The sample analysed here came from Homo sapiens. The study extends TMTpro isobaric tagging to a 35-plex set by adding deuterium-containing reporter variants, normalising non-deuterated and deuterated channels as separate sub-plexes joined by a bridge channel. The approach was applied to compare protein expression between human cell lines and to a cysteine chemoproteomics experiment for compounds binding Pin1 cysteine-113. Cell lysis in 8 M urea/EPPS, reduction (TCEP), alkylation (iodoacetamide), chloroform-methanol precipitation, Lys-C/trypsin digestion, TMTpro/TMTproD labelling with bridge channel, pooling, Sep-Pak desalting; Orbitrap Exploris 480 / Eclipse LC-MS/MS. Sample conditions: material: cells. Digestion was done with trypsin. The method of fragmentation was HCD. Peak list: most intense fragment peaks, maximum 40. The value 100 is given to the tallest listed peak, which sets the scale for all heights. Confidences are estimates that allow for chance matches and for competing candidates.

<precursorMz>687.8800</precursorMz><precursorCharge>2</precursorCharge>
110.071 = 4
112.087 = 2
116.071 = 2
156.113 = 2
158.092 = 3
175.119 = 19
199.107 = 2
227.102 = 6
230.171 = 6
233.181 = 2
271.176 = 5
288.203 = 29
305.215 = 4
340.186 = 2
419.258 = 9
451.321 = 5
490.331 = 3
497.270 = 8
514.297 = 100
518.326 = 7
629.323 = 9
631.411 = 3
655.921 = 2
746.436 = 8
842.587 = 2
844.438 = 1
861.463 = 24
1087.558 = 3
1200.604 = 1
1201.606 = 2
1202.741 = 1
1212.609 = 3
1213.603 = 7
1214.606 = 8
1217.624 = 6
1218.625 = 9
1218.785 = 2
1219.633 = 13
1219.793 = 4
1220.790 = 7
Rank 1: (tmtpro)-NVLDDPELR
Estimated probability: 99%
Elemental formula: C53[13C]7H100N14[15N]2O20
Source protein: Glutaredoxin-related protein 5, mitochondrial (GLRX5, Q86SX6)
Measured neutral mass: 1373.745 Da
Residues whose order the peaks leave open: P6-E7
Assignments:
y4 514.297
y2 288.203
b5 861.463
y1 175.119
y5 629.323
b1 419.258
b4 746.436
y4-NH3 497.270
b2 518.326
internal PE 227.102
y2-NH3 271.176
cleaved tag 305.215
y1-NH3 158.092
b3 631.411
a2 490.331
b7 1087.558
internal PEL 340.186
Imm-R-NH3 112.087
internal PE-CO 199.107
b5-NH3 844.438